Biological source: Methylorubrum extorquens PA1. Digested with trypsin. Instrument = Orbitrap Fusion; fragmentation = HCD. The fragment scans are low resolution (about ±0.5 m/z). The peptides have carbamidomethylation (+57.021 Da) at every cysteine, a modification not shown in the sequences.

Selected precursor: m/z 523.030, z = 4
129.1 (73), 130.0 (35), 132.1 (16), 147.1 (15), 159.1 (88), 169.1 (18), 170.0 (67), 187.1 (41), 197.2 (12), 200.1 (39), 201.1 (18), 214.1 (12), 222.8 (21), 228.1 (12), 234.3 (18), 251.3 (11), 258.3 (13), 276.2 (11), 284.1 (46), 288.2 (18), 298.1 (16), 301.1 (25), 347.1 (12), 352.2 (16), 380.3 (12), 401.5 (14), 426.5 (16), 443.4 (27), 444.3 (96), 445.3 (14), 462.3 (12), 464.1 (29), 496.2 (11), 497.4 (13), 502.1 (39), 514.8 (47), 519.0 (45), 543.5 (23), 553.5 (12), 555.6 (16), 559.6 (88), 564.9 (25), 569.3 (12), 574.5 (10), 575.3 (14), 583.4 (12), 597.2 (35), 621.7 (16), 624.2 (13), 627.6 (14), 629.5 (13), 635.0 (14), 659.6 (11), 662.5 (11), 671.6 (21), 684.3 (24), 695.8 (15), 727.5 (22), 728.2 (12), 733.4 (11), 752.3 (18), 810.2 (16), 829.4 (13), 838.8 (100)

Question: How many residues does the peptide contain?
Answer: Its length is 18 residues.

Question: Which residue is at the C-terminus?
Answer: Lysine [K].

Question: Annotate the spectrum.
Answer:
147.1: y1
276.2: y2
347.1: y3
444.3: y4
543.5: y5
671.6: y6
564.9: y10 2+
621.7: y11 2+
502.1: y13 3+
810.2: y14 2+
838.8: y15 2+
559.6: y15 3+
597.2: y16 3+
301.1: b2
129.1: y1-H2O
684.3: b6-NH3
443.4: y8 2+ or a4
519.0: prec-H2O 4+
159.1: imm. W
445.3: y4 13C

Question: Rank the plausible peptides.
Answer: WNLGDDFLKDTLKVPAEK
P(correct): 99%

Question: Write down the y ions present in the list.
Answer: y1, y2, y3, y4, y5, y6, y10, y11, y13, y14, y15 and y16.

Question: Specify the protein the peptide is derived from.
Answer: Vitamin B12-dependent ribonucleotide reductase (KEC54_06265, A0AAX3WK31), residues 783 to 800; it is shared, with other genes numbering 2.

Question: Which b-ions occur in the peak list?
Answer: b2.